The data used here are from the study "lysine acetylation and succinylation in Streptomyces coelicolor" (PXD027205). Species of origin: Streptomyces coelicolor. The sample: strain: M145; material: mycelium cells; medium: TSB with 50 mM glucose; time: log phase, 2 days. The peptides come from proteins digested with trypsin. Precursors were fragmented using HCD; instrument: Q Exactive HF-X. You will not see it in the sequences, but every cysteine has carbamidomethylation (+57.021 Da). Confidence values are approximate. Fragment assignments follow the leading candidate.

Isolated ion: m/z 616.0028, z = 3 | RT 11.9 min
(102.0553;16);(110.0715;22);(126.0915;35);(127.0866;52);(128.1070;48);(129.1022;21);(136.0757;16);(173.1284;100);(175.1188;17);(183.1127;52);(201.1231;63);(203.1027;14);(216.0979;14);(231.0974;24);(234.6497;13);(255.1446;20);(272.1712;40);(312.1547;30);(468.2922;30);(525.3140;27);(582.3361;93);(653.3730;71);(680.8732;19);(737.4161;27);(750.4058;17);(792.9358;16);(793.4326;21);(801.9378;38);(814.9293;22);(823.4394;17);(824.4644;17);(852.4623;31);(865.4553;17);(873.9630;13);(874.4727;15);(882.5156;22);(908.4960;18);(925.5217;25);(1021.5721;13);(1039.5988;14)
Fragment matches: no ion series assigned
Peptide: none found